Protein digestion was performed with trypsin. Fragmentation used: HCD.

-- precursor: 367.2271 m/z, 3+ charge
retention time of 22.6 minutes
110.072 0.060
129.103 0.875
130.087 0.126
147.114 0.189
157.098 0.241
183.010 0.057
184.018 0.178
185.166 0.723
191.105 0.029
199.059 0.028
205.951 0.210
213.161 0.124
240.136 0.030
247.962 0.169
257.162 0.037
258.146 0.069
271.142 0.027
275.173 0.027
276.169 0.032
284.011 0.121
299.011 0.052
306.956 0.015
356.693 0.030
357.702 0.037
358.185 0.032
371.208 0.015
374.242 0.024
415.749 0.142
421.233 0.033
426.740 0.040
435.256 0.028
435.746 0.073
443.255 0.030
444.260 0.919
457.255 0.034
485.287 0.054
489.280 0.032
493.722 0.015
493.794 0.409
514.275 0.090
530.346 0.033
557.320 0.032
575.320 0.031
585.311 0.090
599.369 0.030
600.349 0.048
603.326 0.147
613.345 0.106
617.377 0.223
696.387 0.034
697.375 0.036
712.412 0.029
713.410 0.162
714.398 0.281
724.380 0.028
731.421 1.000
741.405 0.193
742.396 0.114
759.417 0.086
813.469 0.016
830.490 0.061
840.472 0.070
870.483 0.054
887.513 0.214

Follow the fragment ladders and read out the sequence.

Converting the precursor at m/z 367.2271 (3+) to neutral mass gives 1098.659 Da.

Series: y; read from: C-terminus; start: water plus a proton (19.018):
y1 147.114: +128.096 = K
y2 275.173: +128.059 = Q
y3 374.242: +99.069 = V
y4 530.346: +156.104 = R
y5 617.377: +87.031 = S
y6 731.421: +114.044 = N
y7 830.490: +99.069 = V
y8 887.513: +57.023 = G
The gap from the last y ion to the whole peptide (MH+) is 212.15, which corresponds to possibly L/I + V

Sequence with mass gaps: <212.15>GVNSRVQK.

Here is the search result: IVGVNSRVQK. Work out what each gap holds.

212.15: IV, 212.152 by calculation
The whole peptide comes to 1098.651 Da, against 1098.659 measured.

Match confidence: very strong, 99%
Explained peaks: {"147.114": "y1 +K", "275.173": "y2 +Q", "374.242": "y3 +V", "530.346": "y4 +R", "617.377": "y5 +S", "731.421": "y6 +N", "830.490": "y7 +V", "415.749": "y7 2+", "887.513": "y8 +G", "444.260": "y8 2+", "493.794": "y9 2+ +V", "213.161": "b2 +IV", "129.103": "y1-H2O", "130.087": "y1-NH3", "258.146": "y2-NH3", "257.162": "y4-NH3 2+", "599.369": "y5-H2O", "600.349": "y5-NH3", "713.410": "y6-H2O", "714.398": "y6-NH3", "357.702": "y6-NH3 2+", "813.469": "y7-NH3", "870.483": "y8-NH3", "435.256": "y8-H2O 2+", "435.746": "y8-NH3 2+", "185.166": "a2", "157.098": "int(VG)", "271.142": "int(GVN)", "358.185": "int(NSR)", "457.255": "int(VNSR)"}